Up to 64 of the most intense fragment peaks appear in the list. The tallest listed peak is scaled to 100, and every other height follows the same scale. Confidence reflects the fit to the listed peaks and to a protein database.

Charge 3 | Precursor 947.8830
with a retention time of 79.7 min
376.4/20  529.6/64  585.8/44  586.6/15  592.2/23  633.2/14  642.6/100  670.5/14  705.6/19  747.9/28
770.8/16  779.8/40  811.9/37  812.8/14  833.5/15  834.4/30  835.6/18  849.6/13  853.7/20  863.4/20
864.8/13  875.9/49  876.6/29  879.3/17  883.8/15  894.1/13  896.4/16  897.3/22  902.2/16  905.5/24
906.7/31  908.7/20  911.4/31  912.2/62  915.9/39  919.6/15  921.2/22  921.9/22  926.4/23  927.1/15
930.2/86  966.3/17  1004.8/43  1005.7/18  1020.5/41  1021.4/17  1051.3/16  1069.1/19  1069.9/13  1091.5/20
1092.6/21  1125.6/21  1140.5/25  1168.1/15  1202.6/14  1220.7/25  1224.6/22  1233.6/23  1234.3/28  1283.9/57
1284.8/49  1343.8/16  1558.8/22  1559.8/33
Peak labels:
376.4	y1
529.6	b5(2+)
585.8	b6(2+)
592.2	y3
642.6	b7(2+)
705.6	y4
747.9	b9(2+)
779.8	y12(2+)
811.9	b10(2+)
834.4	y5
835.6	y5 13C
875.9	b11(2+)
905.5	y6
911.4	b12(2+)
1004.8	b14(2+)
1020.5	y7
1021.4	y7 13C
1069.1	b15(2+)
1091.5	y8
1125.6	b16(2+)
1220.7	y9
1224.6	b18-18(2+)
1233.6	b18(2+)
1283.9	b7
1284.8	b7 13C
1558.8	y12
Candidate: (tmt)-K(tmt)LELDILPLQEAN(deam)AELSEK(tmt)
Estimated probability: 0.95
Formula: C119[13C]12H220N25[15N]3O40
Precursor error: -2.9 ppm
Bond coverage: 12 of 18
From protein: Nucleoprotein TPR (Tpr, F6ZDS4)
Location: 1373-1391
Neutral mass: 2840.627 Da
Stretches of unproven order: K1-D5, P8-L9, S17-E18

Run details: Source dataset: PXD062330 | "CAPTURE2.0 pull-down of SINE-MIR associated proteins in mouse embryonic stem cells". Derived from Mus musculus. Recorded for this sample: strain: embryonic stem cells; material: cells; extract: CAPTURE2.0 biotin pull-down (biotinylated dCas9 with MIR-targeting sgRNAs). Digestion of the proteins employed trypsin. The measurements used Orbitrap Eclipse as the mass spectrometer and CID for fragmentation. Fragment m/z values are accurate only to about 0.5.